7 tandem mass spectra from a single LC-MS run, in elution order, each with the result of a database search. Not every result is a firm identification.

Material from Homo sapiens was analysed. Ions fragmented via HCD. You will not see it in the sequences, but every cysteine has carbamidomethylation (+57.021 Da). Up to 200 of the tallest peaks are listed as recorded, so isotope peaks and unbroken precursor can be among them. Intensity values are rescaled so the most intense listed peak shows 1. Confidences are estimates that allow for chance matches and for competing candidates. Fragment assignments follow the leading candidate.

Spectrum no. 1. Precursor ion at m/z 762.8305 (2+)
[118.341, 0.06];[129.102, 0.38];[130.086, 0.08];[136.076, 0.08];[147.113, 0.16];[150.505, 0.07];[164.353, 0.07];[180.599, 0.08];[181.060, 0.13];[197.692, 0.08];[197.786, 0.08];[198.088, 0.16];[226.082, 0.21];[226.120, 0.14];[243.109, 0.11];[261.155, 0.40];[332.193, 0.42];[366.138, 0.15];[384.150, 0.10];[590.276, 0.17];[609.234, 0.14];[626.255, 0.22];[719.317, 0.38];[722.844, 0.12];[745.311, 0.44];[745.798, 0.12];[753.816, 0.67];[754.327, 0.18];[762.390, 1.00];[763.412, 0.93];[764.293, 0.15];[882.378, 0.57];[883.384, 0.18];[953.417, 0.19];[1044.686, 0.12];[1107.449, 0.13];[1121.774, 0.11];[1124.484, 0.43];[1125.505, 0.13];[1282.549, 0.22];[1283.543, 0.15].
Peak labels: 147.113 y1 +K, 261.155 y2 +N, 332.193 y3 +A, 590.276 y5 +EE, 719.317 y6 +E, 882.378 y7 +Y, 953.417 y8 +A, 1124.484 y10 +GN, 1282.549 y12 +GT, 243.109 b2 +QN, 129.102 y1-H2O, 130.086 y1-NH3, 1107.449 y10-NH3, 226.082 b2-NH3, 384.150 b4-NH3, 626.255 b7-NH3, 753.816 precursor-H2O++, 136.076 immonium Y, 883.384 y7 M+1, 1283.543 y12 M+1
Match: QNGTGNAYEEEANK
Match probability: 0.99
Formula: C61H93N19O27
Bonds covered: 9 of 13

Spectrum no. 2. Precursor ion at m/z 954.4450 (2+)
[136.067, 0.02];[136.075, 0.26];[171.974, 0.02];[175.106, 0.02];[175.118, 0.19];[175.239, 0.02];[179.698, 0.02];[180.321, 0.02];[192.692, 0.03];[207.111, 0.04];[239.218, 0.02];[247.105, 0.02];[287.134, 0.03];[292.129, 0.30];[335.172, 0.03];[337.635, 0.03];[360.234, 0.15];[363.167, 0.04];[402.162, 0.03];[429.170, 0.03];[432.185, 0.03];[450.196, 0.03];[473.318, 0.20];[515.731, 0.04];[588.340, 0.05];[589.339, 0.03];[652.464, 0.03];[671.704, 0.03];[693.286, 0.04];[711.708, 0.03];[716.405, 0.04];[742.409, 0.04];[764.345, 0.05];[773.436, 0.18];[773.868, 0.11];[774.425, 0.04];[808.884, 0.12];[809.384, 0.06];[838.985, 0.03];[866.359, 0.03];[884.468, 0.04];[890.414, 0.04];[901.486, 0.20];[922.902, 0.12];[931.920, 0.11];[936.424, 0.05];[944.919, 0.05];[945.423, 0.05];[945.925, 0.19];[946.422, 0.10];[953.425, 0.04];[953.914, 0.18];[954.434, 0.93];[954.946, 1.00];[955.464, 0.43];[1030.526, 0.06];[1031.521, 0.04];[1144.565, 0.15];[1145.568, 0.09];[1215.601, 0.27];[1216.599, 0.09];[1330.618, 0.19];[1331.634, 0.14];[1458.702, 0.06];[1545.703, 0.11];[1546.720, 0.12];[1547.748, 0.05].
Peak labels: 175.118 y1 +R, 360.234 y3 +GK, 473.318 y4 +L, 588.340 y5 +D, 716.405 y6 +Q, 773.436 y7 +G, 901.486 y8 +Q, 1030.526 y9 +E, 1144.565 y10 +N, 1215.601 y11 +A, 1330.618 y12 +D, 1458.702 y13 +Q, 1545.703 y14 +S, 808.884 y15++ +A, 890.414 y16++ +Y, 292.129 b3 +GAY, 363.167 b4 +A, 450.196 b5 +S, 693.286 b7 +QD, 884.468 y8-NH3, 764.345 y14-H2O++, 432.185 b5-H2O, 335.172 a4, 945.925 precursor-NH3++, 287.134 ASQ internal, 402.162 ASQD internal, 429.170 QDAN internal, 136.075 immonium Y, 589.339 y5 M+1, 809.384 y15++ M+1, 946.422 precursor-NH3++ M+1, 1031.521 y9 M+1, 1145.568 y10 M+1, 1216.599 y11 M+1, 1546.720 y14 M+1
Match: GAYASQDANEQGQDLGKR
Match probability: 0.99
Formula: C77H122N26O31
Bonds covered: 15 of 17

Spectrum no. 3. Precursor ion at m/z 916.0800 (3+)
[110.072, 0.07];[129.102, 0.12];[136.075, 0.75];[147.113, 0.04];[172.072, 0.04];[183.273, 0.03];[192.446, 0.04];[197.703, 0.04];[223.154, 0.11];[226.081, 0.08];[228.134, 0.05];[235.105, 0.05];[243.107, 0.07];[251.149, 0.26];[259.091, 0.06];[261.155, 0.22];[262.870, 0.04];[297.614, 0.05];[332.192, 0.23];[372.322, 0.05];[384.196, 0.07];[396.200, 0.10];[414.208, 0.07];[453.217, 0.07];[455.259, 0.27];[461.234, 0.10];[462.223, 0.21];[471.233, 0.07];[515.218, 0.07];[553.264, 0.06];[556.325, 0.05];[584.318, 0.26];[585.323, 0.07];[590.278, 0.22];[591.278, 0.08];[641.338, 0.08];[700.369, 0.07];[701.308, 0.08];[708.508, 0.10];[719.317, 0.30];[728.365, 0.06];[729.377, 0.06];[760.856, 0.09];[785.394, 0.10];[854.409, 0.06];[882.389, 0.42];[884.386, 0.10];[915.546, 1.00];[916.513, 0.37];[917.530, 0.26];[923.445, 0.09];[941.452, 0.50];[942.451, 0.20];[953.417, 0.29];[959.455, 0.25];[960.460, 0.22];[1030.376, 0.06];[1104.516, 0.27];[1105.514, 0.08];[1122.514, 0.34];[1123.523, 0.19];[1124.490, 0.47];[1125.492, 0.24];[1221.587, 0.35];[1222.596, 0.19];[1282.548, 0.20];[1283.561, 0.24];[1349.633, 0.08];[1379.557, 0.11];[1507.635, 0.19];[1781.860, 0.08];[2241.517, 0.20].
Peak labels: 147.113 y1 +K, 261.155 y2 +N, 332.192 y3 +A, 461.234 y4 +E, 590.278 y5 +E, 719.317 y6 +E, 882.389 y7 +Y, 953.417 y8 +A, 1124.490 y10 +GN, 1282.548 y12 +GT, 251.149 b2 +HL, 414.208 b3 +Y, 471.233 b4 +G, 584.318 b5 +L, 641.338 b6 +G, 728.365 b7 +S, 785.394 b8 +G, 959.455 b10 +SS, 1122.514 b11 +Y, 1221.587 b12 +V, 1349.633 b13 +Q, 129.102 y1-H2O, 701.308 y6-H2O, 1379.557 y13-H2O, 1507.635 y14-H2O, 396.200 b3-H2O, 453.217 b4-H2O, 384.196 b8-H2O++, 854.409 b9-H2O, 941.452 b10-H2O, 1104.516 b11-H2O, 223.154 a2, 556.325 a5, 172.072 GN internal, 228.134 VQ internal, 235.105 AY internal, 243.107 GNA internal, 259.091 EE internal, 110.072 immonium H, 136.075 immonium Y, 585.323 b5 M+1, 591.278 y5 M+1, 942.451 b10-H2O M+1, 960.460 b10 M+1, 1105.514 b11-H2O M+1, 1123.523 b11 M+1, 1125.492 y10 M+1, 1222.596 b12 M+1, 1283.561 y12 M+1
Match: HLYGLGSGSSYVQN(+0.98)GTGNAYEEEANK
Match probability: 0.65
Other contenders: HLYGLGSGSSYVQNGTGNAYEEEANK selected as M+1 0.30
A deamidated peptide is hard to tell from a heavier isotope of the unmodified one.

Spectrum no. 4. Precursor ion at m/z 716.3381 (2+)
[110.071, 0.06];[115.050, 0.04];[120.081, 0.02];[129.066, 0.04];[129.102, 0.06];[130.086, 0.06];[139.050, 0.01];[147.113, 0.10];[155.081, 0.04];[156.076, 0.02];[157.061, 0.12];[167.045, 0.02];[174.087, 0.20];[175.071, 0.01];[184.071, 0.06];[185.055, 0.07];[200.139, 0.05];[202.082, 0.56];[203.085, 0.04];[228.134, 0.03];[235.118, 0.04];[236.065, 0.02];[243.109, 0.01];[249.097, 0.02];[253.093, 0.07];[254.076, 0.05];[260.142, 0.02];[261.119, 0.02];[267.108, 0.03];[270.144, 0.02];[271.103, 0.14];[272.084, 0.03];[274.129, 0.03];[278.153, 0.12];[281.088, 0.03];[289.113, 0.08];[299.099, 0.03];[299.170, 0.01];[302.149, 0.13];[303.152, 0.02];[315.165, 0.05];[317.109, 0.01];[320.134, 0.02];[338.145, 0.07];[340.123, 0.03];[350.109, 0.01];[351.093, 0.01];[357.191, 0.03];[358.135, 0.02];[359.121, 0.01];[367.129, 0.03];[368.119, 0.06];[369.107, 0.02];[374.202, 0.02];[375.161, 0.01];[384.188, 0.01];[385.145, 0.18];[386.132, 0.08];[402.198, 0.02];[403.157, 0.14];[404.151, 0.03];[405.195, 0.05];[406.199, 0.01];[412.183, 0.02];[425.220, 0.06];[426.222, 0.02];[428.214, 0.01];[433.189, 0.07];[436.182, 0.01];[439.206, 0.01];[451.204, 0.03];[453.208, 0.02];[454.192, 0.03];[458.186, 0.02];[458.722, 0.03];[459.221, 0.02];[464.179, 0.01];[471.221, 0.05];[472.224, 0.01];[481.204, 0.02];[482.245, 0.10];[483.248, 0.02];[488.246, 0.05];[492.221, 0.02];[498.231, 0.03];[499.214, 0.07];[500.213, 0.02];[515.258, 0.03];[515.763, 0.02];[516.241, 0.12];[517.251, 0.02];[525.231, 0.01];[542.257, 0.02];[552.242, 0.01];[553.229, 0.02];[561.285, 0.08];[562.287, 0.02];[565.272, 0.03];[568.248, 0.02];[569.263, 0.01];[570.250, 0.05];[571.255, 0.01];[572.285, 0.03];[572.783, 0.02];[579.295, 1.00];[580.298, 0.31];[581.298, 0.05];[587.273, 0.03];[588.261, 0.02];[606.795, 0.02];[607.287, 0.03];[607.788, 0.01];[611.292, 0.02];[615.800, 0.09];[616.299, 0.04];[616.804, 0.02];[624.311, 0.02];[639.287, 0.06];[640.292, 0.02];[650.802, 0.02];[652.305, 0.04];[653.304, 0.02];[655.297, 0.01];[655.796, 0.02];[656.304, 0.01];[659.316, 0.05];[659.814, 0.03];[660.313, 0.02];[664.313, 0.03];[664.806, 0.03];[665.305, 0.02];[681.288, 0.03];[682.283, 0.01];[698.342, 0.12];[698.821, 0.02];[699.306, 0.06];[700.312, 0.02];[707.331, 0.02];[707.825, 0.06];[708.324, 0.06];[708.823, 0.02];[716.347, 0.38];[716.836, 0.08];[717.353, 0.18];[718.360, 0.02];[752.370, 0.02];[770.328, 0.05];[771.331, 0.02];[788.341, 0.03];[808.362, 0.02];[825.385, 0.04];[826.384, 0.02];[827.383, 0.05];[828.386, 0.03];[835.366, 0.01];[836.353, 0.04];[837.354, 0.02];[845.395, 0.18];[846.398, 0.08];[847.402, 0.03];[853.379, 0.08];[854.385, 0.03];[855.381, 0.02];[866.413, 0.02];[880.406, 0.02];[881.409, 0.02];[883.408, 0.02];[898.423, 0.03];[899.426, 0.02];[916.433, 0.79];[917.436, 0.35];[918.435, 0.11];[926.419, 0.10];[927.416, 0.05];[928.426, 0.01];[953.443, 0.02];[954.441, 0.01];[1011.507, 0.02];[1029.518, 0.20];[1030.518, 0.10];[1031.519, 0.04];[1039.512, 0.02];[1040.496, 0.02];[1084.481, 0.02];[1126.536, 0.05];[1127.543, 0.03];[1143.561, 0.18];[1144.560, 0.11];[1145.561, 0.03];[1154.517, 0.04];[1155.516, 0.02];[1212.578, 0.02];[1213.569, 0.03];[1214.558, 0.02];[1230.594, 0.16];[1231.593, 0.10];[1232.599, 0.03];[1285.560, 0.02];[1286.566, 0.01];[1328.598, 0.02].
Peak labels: 147.113 y1 +K, 278.153 y2 +M, 425.220 y3 +F, 482.245 y4 +G, 579.295 y5 +P, 845.395 y7 +EH, 916.433 y8 +A, 458.722 y8++, 1029.518 y9 +I, 515.258 y9++, 1143.561 y10 +N, 572.285 y10++, 1230.594 y11 +S, 615.800 y11++, 659.316 y12++ +S, 202.082 b2 +NS, 289.113 b3 +S, 403.157 b4 +N, 516.241 b5 +I, 587.273 b6 +A, 853.379 b8 +EH, 1154.517 b11 +PGF, 1285.560 b12 +M, 129.102 y1-H2O, 130.086 y1-NH3, 260.142 y2-H2O, 827.383 y7-H2O, 898.423 y8-H2O, 1011.507 y9-H2O, 1126.536 y10-NH3, 1212.578 y11-H2O, 1213.569 y11-NH3, 606.795 y11-H2O++, 607.287 y11-NH3++, 650.802 y12-NH3++, 184.071 b2-H2O, 185.055 b2-NH3, 271.103 b3-H2O, 272.084 b3-NH3, 385.145 b4-H2O, 386.132 b4-NH3, 498.231 b5-H2O, 499.214 b5-NH3, 569.263 b6-H2O, 570.250 b6-NH3, 835.366 b8-H2O, 836.353 b8-NH3, 174.087 a2, 261.119 a3, 375.161 a4, 488.246 a5, 825.385 a8, 707.331 precursor-H2O++, 707.825 precursor-NH3++, 155.081 PG internal, 157.061 SS-H2O internal, 175.071 SS internal, 200.139 NI-CO internal, 228.134 NI internal, 235.118 HP internal, 249.097 EH-H2O internal, 267.108 EH internal, 299.170 NIA internal, 302.149 PGF internal, 315.165 SNI internal, 320.134 AEH-H2O internal, 338.145 AEH internal, 402.198 SSNI internal, 428.214 NIAE internal, 433.189 PGFM internal, 439.206 HPGF internal, 110.071 immonium H, 120.081 immonium F, 203.085 b2 M+1, 303.152 PGF internal M+1, 426.222 y3 M+1, 459.221 y8++ M+1, 483.248 y4 M+1, 500.213 b5-NH3 M+1, 515.763 y9++ M+1, 571.255 b6-NH3 M+1, 572.783 y10++ M+1, 580.298 y5 M+1, 581.298 y5 M+2, 607.788 y11-NH3++ M+1, 616.299 y11++ M+1, 616.804 y11++ M+2, 659.814 y12++ M+1, 660.313 y12++ M+2, 708.324 precursor-NH3++ M+1, 708.823 precursor-NH3++ M+2, 826.384 a8 M+1, 828.386 y7-H2O M+1, 837.354 b8-NH3 M+1, 846.398 y7 M+1, 847.402 y7 M+2, 854.385 b8 M+1, 855.381 b8 M+2, 899.426 y8-H2O M+1, 917.436 y8 M+1, 918.435 y8 M+2, 1030.518 y9 M+1, 1031.519 y9 M+2, 1127.543 y10-NH3 M+1, 1144.560 y10 M+1, 1145.561 y10 M+2, 1155.516 b11 M+1, 1231.593 y11 M+1, 1232.599 y11 M+2, 1286.566 b12 M+1
Match: NSSNIAEHPGFMK
Match probability: 0.99
Formula: C61H94N18O20S
Bonds covered: 11 of 12

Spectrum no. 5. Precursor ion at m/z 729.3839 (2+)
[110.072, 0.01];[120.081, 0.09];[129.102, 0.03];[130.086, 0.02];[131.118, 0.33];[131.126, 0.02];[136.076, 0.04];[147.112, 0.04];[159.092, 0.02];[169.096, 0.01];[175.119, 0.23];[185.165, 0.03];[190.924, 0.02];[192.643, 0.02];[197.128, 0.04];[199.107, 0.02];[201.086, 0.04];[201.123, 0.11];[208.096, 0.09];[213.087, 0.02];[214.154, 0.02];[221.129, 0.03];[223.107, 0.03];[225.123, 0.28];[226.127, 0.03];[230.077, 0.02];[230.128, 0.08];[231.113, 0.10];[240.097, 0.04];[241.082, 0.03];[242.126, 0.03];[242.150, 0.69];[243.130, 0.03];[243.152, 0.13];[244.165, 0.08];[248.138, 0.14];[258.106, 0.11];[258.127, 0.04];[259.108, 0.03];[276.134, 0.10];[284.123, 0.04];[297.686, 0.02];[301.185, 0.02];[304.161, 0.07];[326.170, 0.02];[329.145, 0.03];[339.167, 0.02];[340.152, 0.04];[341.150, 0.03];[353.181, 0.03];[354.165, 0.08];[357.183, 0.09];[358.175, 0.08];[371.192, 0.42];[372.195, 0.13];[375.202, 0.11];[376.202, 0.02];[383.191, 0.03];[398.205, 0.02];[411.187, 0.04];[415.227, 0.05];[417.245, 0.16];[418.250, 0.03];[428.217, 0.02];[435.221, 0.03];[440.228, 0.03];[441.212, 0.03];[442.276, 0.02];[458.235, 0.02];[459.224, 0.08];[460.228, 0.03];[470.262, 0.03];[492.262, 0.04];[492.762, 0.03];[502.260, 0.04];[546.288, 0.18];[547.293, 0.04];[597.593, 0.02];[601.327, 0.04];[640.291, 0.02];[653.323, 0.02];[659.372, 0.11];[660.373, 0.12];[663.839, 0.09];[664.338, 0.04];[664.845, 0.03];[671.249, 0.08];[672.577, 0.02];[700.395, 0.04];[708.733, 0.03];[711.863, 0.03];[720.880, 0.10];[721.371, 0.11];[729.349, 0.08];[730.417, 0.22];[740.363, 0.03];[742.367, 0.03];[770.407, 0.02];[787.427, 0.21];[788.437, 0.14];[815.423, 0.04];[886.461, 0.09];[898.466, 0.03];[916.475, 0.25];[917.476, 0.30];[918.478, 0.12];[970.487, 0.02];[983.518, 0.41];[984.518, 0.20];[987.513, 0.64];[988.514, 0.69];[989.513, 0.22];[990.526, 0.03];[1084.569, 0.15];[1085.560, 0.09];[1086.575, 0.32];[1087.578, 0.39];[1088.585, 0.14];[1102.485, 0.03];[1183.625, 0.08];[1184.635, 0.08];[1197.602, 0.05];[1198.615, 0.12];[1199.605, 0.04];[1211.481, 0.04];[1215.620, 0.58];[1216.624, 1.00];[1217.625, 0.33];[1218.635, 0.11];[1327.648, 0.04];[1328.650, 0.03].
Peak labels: 175.119 y1 +R, 304.161 y2 +E, 417.245 y3 +L, 546.288 y4 +E, 659.372 y5 +L, 787.427 y6 +Q, 916.475 y7 +E, 987.513 y8 +A, 1086.575 y9 +V, 1215.620 y10 +E, 242.150 b2 +LQ, 371.192 b3 +E, 470.262 b4 +V, 770.407 y6-NH3, 898.466 y7-H2O, 970.487 y8-NH3, 1197.602 y10-H2O, 225.123 b2-NH3, 353.181 b3-H2O, 354.165 b3-NH3, 214.154 a2, 201.086 AE internal, 240.097 QE-H2O internal, 258.106 QE internal, 329.145 AEQ internal, 428.217 QEVA internal, 226.127 b2-NH3 M+1, 243.152 b2 M+1, 259.108 QE internal M+1, 372.195 b3 M+1, 418.250 y3 M+1, 547.293 y4 M+1, 660.373 y5 M+1, 788.437 y6 M+1, 917.476 y7 M+1, 918.478 y7 M+2, 988.514 y8 M+1, 989.513 y8 M+2, 1087.578 y9 M+1, 1088.585 y9 M+2, 1198.615 y10-H2O M+1, 1216.624 y10 M+1, 1217.625 y10 M+2, 1218.635 y10 M+3
Match: LQEVAEQLELER selected as M+1
Match probability: 0.90
Formula: C62H105N17O23
Bonds covered: 10 of 11

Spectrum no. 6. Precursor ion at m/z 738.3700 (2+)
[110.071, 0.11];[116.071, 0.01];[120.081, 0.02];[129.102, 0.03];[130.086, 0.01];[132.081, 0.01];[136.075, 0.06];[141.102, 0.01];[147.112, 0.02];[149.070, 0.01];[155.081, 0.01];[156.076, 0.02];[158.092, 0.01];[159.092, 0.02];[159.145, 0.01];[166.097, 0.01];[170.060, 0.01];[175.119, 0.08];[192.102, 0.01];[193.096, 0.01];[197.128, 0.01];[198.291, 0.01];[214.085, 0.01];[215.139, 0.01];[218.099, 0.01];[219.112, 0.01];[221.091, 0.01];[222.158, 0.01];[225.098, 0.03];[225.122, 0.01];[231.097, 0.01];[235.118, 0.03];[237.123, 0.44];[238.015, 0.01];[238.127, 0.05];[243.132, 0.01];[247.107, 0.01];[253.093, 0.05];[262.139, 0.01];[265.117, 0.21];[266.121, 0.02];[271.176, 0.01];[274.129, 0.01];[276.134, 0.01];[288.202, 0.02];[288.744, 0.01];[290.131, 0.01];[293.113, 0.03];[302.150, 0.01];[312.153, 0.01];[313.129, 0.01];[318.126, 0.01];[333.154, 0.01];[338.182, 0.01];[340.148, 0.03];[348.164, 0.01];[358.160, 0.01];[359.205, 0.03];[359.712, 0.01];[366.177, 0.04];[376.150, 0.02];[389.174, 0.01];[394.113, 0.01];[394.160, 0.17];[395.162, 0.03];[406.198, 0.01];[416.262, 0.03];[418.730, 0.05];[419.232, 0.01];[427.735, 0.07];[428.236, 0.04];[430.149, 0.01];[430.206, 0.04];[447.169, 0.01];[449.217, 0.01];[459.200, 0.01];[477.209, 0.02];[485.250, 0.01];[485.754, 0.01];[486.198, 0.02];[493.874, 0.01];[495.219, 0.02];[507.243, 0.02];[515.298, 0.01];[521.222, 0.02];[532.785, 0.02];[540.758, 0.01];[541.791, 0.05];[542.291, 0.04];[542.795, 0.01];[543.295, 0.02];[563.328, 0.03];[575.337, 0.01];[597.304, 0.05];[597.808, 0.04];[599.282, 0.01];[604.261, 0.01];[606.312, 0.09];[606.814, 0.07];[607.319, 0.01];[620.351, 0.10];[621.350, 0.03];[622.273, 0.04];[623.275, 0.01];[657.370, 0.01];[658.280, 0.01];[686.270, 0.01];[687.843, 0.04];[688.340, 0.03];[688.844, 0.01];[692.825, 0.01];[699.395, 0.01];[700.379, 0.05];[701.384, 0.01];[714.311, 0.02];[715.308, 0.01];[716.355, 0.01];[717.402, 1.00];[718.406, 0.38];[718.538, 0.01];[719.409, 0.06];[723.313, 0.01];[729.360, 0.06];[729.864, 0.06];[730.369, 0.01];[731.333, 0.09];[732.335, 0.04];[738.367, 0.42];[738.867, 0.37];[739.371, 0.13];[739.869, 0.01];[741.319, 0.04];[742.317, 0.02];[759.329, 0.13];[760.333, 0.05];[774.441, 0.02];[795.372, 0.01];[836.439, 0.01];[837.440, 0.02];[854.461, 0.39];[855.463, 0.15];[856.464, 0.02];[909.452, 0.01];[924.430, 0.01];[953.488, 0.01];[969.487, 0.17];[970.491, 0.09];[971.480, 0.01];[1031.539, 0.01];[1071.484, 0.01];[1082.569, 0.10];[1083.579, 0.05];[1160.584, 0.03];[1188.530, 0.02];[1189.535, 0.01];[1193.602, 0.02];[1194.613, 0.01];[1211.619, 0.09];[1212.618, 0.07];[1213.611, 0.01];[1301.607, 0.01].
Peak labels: 175.119 y1 +R, 288.202 y2 +I, 416.262 y3 +Q, 563.328 y4 +F, 620.351 y5 +G, 717.402 y6 +P, 359.205 y6++, 854.461 y7 +H, 427.735 y7++, 969.487 y8 +D, 485.250 y8++, 1082.569 y9 +L, 541.791 y9++, 1211.619 y10 +E, 606.312 y10++, 687.843 y11++ +Y, 265.117 b2 +TY, 394.160 b3 +E, 507.243 b4 +L, 622.273 b5 +D, 759.329 b6 +H, 1188.530 b10, 1301.607 b11 +I, 158.092 y1-NH3, 271.176 y2-NH3, 700.379 y6-NH3, 837.440 y7-NH3, 532.785 y9-H2O++, 1193.602 y10-H2O, 597.304 y10-H2O++, 247.107 b2-H2O, 376.150 b3-H2O, 604.261 b5-H2O, 741.319 b6-H2O, 237.123 a2, 731.333 a6, 729.360 precursor-H2O++, 738.367 precursor++, 155.081 PG internal, 215.139 EL-CO internal, 225.098 DH-CO internal, 225.122 EL-H2O internal, 235.118 HP internal, 243.132 EL internal, 253.093 DH internal, 276.134 FQ internal, 293.113 YE internal, 302.150 PGF internal, 333.154 GFQ internal, 340.148 ELD-H2O internal, 358.160 ELD internal, 366.177 LDH internal, 406.198 YEL internal, 430.206 PGFQ internal, 495.219 ELDH internal, 521.222 YELD internal, 543.295 PGFQI internal, 110.071 immonium H, 120.081 immonium F, 136.075 immonium Y, 238.127 a2 M+1, 266.121 b2 M+1, 395.162 b3 M+1, 428.236 y7++ M+1, 485.754 y8++ M+1, 542.291 y9++ M+1, 542.795 y9++ M+2, 597.808 y10-H2O++ M+1, 606.814 y10++ M+1, 607.319 y10++ M+2, 621.350 y5 M+1, 623.275 b5 M+1, 688.340 y11++ M+1, 688.844 y11++ M+2, 701.384 y6-NH3 M+1, 718.406 y6 M+1, 719.409 y6 M+2, 729.864 precursor-H2O++ M+1, 730.369 precursor-H2O++ M+2, 732.335 a6 M+1, 738.867 precursor++ M+1, 739.371 precursor++ M+2, 739.869 precursor++ M+3, 742.317 b6-H2O M+1, 760.333 b6 M+1, 855.463 y7 M+1, 856.464 y7 M+2, 970.491 y8 M+1, 1083.579 y9 M+1, 1189.535 b10 M+1, 1194.613 y10-H2O M+1, 1212.618 y10 M+1, 1213.611 y10 M+2
Match: TYELDHPGFQIR
Match probability: 0.99
Formula: C67H98N18O20
Bonds covered: 11 of 11

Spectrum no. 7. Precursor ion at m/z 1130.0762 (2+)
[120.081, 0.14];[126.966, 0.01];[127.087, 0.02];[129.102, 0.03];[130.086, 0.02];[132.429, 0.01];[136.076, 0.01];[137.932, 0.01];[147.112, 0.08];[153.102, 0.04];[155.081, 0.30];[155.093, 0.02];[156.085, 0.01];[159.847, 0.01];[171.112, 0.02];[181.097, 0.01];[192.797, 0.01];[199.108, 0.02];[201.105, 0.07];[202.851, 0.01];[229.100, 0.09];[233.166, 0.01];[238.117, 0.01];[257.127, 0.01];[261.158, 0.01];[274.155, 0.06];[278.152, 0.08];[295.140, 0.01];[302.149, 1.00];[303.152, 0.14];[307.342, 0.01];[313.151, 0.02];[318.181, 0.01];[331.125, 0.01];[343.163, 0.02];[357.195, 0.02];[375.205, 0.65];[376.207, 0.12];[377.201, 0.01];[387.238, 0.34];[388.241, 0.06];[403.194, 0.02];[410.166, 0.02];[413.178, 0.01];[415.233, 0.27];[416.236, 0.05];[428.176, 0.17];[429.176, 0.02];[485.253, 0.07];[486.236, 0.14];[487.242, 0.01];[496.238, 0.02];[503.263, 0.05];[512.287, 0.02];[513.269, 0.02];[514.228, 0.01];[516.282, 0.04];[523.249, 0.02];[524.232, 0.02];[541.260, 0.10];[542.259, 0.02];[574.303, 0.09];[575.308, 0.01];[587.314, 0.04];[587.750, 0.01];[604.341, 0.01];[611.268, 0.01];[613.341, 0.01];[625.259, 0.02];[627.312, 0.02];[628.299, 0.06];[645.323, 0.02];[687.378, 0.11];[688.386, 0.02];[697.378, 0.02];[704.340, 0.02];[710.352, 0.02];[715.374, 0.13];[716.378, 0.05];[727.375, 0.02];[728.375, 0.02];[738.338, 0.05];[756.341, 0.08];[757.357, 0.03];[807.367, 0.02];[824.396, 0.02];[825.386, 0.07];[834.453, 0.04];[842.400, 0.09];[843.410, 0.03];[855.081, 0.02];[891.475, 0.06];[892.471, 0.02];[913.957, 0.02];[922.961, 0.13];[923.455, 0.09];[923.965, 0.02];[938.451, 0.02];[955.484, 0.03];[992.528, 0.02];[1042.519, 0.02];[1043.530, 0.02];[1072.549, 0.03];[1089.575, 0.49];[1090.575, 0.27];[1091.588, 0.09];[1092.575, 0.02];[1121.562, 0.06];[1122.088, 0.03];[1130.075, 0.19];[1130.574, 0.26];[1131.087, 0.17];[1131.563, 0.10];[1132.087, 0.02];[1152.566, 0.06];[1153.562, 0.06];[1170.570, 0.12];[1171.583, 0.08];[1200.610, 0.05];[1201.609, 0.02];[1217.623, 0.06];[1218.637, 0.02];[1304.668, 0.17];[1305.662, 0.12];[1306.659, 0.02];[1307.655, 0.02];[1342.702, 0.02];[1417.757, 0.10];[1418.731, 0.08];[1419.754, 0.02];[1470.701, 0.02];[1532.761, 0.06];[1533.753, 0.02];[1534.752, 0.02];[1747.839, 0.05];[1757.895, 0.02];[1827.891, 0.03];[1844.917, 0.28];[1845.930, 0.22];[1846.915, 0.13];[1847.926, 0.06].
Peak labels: 147.112 y1 +K, 278.152 y2 +M, 375.205 y3 +P, 503.263 y4 +Q, 574.303 y5 +A, 687.378 y6 +L, 834.453 y7 +F, 891.475 y8 +G, 992.528 y9 +T, 1089.575 y10 +P, 1217.623 y11 +Q, 1304.668 y12 +S, 1417.757 y13 +L, 1532.761 y14 +D, 1844.917 y17 +PTN, 922.961 y17++, 155.081 b2 +PG, 302.149 b3 +F, 415.233 b4 +L, 512.287 b5 +P, 613.341 b6 +T, 727.375 b7 +N, 842.400 b8 +D, 955.484 b9 +L, 1042.519 b10 +S, 1170.570 b11 +Q, 129.102 y1-H2O, 130.086 y1-NH3, 357.195 y3-H2O, 485.253 y4-H2O, 486.236 y4-NH3, 1072.549 y10-NH3, 1200.610 y11-NH3, 1827.891 y17-NH3, 913.957 y17-H2O++, 710.352 b7-NH3, 824.396 b8-H2O, 825.386 b8-NH3, 938.451 b9-NH3, 1152.566 b11-H2O, 127.087 a2, 274.155 a3, 387.238 a4, 1121.562 precursor-NH3++, 1130.075 precursor++, 171.112 PT-CO internal, 181.097 PT-H2O internal, 199.108 PT internal, 201.105 PM-CO internal, 229.100 PM internal, 233.166 FL-CO internal, 261.158 FL internal, 295.140 PTN-H2O internal, 313.151 PTN internal, 318.181 GFL internal, 331.125 TND internal, 343.163 NDL internal, 403.194 PTGF internal, 428.176 PTND internal, 516.282 PTGFL internal, 541.260 PTNDL internal, 587.314 PTGFLA internal, 120.081 immonium F, 156.085 b2 M+1, 303.152 b3 M+1, 376.207 y3 M+1, 388.241 a4 M+1, 416.236 b4 M+1, 429.176 PTND internal M+1, 487.242 y4-NH3 M+1, 542.259 PTNDL internal M+1, 575.308 y5 M+1, 688.386 y6 M+1, 843.410 b8 M+1, 892.471 y8 M+1, 923.455 y17++ M+1, 1043.530 b10 M+1, 1090.575 y10 M+1, 1130.574 precursor++ M+1, 1153.562 b11-H2O M+1, 1171.583 b11 M+1, 1201.609 y11-NH3 M+1, 1305.662 y12 M+1, 1306.659 y12 M+2, 1307.655 y12 M+3, 1533.753 y14 M+1, 1534.752 y14 M+2, 1845.930 y17 M+1
Match: PGFLPTNDLSQPTGFLAQPMK
Match probability: 0.99
Formula: C103H159N25O30S
Bonds covered: 19 of 20